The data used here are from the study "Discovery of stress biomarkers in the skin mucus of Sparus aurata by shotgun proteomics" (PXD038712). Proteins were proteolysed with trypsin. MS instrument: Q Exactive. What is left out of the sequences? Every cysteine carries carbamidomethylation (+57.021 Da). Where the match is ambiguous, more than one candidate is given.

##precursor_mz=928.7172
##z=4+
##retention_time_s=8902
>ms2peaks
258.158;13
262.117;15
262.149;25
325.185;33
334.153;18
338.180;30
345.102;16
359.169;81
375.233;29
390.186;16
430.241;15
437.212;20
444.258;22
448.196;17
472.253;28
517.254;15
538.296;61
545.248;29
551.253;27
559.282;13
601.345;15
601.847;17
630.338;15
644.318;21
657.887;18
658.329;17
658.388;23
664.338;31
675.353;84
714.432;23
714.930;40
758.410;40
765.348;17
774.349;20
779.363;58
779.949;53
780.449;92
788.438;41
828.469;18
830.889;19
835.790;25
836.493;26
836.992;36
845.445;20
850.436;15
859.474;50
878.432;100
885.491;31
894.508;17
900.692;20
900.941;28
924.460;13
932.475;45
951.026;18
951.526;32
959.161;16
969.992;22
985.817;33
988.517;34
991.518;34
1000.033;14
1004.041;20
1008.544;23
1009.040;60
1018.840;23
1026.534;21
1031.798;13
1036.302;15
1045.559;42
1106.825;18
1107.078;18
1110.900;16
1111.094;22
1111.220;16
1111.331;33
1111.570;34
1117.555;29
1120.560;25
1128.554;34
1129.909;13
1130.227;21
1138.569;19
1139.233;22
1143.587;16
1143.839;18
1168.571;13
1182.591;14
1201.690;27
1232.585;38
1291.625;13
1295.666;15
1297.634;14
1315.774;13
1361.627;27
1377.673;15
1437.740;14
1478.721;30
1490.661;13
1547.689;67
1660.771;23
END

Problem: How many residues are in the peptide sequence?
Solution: 32 residues in total.

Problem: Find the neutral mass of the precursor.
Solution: Subtract 1.00728 from the m/z and multiply the result by 4: 3710.840 Da.

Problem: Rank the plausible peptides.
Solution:
  IPNFWVTTFVNHPQVSALLGEEDEEALHYLSR (0.99)

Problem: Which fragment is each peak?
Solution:
| m/z | ion |
|---|---|
| 262.149 | y2 |
| 325.185 | b3 |
| 338.180 | y5++ |
| 359.169 | internal-PNF |
| 375.233 | y3 |
| 430.241 | y7++ |
| 444.258 | a4 |
| 448.196 | internal-NFW |
| 472.253 | b4 |
| 538.296 | y4 |
| 545.248 | internal-PNFW |
| 559.282 | y9++ |
| 630.338 | a5 |
| 644.318 | internal-PNFWV |
| 658.329 | b5 |
| 675.353 | y5 |
| 765.348 | y13-H2O++ |
| 774.349 | y13++ |
| 788.438 | y6 |
| 830.889 | y14++ |
| 859.474 | y7 |
| 878.432 | y15-H2O++ |
| 924.460 | prec-NH3++++ |
| 969.992 | b17++ |
| 985.817 | y26+++ |
| 988.517 | y8 |
| 1018.840 | y27+++ |
| 1026.534 | b18++ |
| 1117.555 | y9 |
| 1128.554 | y20++ |
| 1232.585 | y10 |
| 1361.627 | y11 |
| 1490.661 | y12 |
| 1547.689 | y13 |
| 1660.771 | y14 |

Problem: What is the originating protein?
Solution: SET nuclear proto-onco (seta, A0A671X7Q3), residues 78 to 109 (not unique: other genes encoding it, 1).

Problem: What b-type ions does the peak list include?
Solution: b3, b4, b5, b17 and b18.

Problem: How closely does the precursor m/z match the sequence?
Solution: That is an error of +0.7 ppm, since the calculated m/z is 928.7165.